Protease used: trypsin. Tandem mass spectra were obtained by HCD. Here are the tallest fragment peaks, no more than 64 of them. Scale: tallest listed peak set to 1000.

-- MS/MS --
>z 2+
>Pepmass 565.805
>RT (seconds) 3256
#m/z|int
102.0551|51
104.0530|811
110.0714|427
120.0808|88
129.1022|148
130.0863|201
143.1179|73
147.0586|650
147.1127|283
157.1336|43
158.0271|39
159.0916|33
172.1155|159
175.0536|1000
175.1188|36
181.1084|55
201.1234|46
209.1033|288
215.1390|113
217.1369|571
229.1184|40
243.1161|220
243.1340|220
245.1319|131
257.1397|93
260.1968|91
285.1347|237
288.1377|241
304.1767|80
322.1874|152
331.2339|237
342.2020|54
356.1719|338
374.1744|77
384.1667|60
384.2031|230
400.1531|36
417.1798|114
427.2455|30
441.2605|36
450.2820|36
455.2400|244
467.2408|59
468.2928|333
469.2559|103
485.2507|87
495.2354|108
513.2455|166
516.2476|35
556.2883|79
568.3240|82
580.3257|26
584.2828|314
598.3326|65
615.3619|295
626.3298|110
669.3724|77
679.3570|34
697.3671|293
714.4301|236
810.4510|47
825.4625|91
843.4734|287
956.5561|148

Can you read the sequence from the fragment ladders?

The neutral mass of the precursor (m/z 565.805, 2+) is 1129.595 Da.

The y ladder begins at 19.018 (water plus a proton) and is read from the C-terminus:
y1 147.1127: +128.0949 = K
y2 260.1968: +113.0841 = L/I
y3 331.2339: +71.0371 = A
y4 468.2928: +137.0589 = H
y5 615.3619: +147.0691 = F
y6 714.4301: +99.0682 = V
y7 843.4734: +129.0433 = E
y8 956.5561: +113.0827 = L/I
Whole peptide (MH+) minus the last y ion: 174.05 = a mass that would fit S + S

b fragments, read from the N-terminus, starting with one proton (1.007):
b? 175.0536: +174.0463 = a mass that would fit S + S
b? 288.1377: +113.0841 = L/I
b? 417.1798: +129.0421 = E
b? 516.2476: +99.0678 = V

The steps fix [174.0463]LEVFHALK, where a mass stands for residues that they leave open. L = Leu or Ile.

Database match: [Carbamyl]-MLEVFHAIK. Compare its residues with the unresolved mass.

The gap of 174.0463 is [Carbamyl]-M, calculated 174.046.
Total: 1129.595 Da calculated, 1129.595 Da from the precursor.

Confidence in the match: almost certain
Marked peaks: 147.1127: y1; 260.1968: y2; 331.2339: y3; 468.2928: y4; 615.3619: y5; 714.4301: y6; 843.4734: y7; 956.5561: y8; 175.0536: b1; 288.1377: b2; 417.1798: b3; 516.2476: b4; 129.1022: y1-H2O; 130.0863: y1-NH3; 450.2820: y4-H2O; 598.3326: y5-NH3; 825.4625: y7-H2O; 147.0586: a1; 181.1084: internal HA-CO; 201.1234: internal EV-CO; 209.1033: internal HA; 215.1390: internal LE-CO; 229.1184: internal EV; 243.1340: internal LE; 257.1397: internal FH-CO; 285.1347: internal FH; 322.1874: internal HAI; 342.2020: internal LEV; 356.1719: internal FHA; 384.2031: internal VFH; 455.2400: internal VFHA; 469.2559: internal FHAI; 513.2455: internal EVFH; 102.0551: imm E; 104.0530: imm M; 110.0714: imm H; 120.0808: imm F